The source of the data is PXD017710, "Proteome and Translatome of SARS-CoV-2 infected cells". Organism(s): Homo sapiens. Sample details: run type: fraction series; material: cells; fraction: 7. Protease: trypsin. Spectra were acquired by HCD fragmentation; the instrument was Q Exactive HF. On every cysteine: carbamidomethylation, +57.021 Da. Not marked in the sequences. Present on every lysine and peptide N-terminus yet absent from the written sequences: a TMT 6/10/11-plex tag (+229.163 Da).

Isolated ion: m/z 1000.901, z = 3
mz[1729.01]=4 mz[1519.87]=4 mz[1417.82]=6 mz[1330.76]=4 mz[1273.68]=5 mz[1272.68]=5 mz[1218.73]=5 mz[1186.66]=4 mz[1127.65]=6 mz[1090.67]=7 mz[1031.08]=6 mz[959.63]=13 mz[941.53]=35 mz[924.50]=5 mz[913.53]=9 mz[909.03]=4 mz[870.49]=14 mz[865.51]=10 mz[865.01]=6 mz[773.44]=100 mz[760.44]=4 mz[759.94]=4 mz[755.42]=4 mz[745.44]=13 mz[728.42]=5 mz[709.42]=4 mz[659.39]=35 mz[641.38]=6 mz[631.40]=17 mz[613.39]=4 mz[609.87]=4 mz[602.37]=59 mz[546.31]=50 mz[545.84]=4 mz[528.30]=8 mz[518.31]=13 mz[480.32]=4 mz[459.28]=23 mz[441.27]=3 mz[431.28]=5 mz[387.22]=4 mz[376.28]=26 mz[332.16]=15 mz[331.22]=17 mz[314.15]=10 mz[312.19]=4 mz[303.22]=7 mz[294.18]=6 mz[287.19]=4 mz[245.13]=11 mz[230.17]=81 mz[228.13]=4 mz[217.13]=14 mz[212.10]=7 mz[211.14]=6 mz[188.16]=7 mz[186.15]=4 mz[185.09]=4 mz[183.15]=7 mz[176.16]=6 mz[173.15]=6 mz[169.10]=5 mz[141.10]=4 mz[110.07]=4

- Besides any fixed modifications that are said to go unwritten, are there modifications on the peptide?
  The answer is no.

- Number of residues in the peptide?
  A total of 21 residues.

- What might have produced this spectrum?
  - TQSLNPAPFSPLTAQQMKPEK (99%)

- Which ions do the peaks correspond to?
  141.10  int. PA-CO
169.10  int. PA
183.15  int. PL-CO
185.09  int. SP
211.14  int. PL
212.10  int. NP
217.13  int. PF-CO
228.13  int. LN
230.17  cleaved tag
245.13  int. PF
294.18  int. PLT-H2O
303.22  a1+
312.19  int. PLT
314.15  int. PFS-H2O
331.22  b1+
332.16  int. PFS
376.28  y1+
431.28  a2+
441.27  b2-H2O+
459.28  b2+
480.32  y4++
518.31  a3+
528.30  b3-H2O+
545.84  y5++
546.31  b3+
602.37  y3+
609.87  y6++
631.40  a4+
641.38  b4-H2O+
659.39  b4+
709.42  y8++
745.44  a5+
755.42  b5-H2O+
759.94  y9++
760.44  y9++ 13C
773.44  b5+
865.01  y11++
865.51  y11++ 13C
870.49  b6+
913.53  a7+
924.50  b7-NH3+
941.53  b7+
959.63  y4+
1090.67  y5+
1218.73  y6+
1272.68  b10+
1273.68  b10+ 13C
1417.82  y8+
1729.01  y11+

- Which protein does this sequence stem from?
  Afadin (AFDN, P55196), residues 1446 to 1466.

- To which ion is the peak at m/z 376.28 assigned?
  The ion y1+ accounts for m/z 376.28: the last residue (K), charge 1+.